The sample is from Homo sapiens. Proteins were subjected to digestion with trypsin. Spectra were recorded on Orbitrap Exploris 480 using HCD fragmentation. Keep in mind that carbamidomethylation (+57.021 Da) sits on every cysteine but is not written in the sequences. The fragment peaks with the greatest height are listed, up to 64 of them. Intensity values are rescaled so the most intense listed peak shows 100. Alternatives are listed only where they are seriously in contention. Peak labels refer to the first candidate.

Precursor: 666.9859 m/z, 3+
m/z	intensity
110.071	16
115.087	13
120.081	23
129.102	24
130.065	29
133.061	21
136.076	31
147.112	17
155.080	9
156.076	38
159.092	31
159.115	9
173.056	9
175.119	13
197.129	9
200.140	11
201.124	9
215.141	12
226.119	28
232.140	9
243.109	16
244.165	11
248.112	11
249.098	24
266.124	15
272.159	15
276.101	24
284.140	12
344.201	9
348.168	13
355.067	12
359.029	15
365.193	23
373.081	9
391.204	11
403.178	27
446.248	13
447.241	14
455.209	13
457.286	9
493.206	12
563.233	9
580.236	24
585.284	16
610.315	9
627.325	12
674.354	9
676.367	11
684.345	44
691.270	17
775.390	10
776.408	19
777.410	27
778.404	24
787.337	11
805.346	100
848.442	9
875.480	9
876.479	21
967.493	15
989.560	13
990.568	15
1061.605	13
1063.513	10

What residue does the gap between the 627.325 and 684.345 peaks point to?
Difference 57.020, in line with glycine (G) (residue mass 57.021).

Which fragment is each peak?
  110.07 H immonium
  136.08 Y immonium
  155.08 int GP
  156.08 y1
  159.09 W immonium
  226.12 int PQ
  243.11 y2
  248.11 b2-H2O
  249.10 b2-NH3
  266.12 b2
  284.14 int PW
  348.17 b3-NH3
  365.19 b3
  391.20 b7++
  403.18 y7++
  446.25 b4-H2O
  493.21 y4
  580.24 y5
  627.33 b5
  684.35 b6
  691.27 y6-NH3
  787.34 y7-H2O
  805.35 y7
  1063.51 b9-H2O

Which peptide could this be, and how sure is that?
QHVVYGPWNLPQSSYSH (near certain)

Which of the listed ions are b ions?
b2, b3, b5, b6 and b7.

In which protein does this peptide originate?
Extracellular matrix protein 1 (ECM1, Q16610), residues 186 to 202.

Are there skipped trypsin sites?
None were missed.

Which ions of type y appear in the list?
y1, y2, y4, y5 and y7.